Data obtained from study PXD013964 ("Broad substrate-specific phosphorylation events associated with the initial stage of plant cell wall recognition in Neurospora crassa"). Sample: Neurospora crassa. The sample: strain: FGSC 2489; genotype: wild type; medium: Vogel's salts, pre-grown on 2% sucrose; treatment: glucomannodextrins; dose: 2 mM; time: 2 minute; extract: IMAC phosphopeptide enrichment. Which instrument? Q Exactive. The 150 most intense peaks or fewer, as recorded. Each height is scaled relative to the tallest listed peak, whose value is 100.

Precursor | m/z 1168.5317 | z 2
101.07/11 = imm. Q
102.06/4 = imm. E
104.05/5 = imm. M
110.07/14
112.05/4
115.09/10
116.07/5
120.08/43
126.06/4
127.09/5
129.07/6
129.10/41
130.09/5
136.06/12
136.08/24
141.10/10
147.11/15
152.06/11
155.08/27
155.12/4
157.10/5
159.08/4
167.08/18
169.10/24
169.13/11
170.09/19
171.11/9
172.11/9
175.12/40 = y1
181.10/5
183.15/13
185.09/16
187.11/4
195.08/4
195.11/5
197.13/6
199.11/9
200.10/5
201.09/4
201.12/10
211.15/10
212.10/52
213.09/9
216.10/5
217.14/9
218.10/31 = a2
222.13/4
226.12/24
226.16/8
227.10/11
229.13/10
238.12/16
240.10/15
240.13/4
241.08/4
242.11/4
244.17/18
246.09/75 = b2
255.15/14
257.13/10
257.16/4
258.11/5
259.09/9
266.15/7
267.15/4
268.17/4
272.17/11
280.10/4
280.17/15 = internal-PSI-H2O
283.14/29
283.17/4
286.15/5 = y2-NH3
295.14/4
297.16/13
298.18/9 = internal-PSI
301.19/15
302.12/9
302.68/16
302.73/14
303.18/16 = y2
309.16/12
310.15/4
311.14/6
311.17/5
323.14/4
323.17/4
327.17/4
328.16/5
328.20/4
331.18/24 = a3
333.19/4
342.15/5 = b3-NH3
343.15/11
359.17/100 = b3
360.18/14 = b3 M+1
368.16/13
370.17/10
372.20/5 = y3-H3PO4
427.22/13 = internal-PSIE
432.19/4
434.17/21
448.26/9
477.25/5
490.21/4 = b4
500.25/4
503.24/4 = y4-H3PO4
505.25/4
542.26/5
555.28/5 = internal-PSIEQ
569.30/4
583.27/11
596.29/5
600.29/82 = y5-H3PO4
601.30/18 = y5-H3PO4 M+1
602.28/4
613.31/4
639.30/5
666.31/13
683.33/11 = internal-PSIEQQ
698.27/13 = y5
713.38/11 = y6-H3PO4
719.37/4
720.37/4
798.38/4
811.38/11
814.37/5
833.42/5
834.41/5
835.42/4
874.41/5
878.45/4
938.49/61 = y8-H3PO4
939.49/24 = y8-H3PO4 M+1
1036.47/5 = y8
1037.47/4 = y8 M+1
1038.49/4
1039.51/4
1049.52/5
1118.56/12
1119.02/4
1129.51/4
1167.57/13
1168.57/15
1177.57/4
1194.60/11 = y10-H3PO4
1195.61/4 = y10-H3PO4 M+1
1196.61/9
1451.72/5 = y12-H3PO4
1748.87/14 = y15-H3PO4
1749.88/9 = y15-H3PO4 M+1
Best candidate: NMIMPSIEQQQPQLPMS(ph)QR
How sure: very strong
Formula: C94H159N28O33PS3
Calculated mass: 2335.0524 Da
Mass error: -1.5 ppm
Intensity explained: 37%
Stretches of unproven order: N1-M2, P5-Q11, P12-L14, P15-S17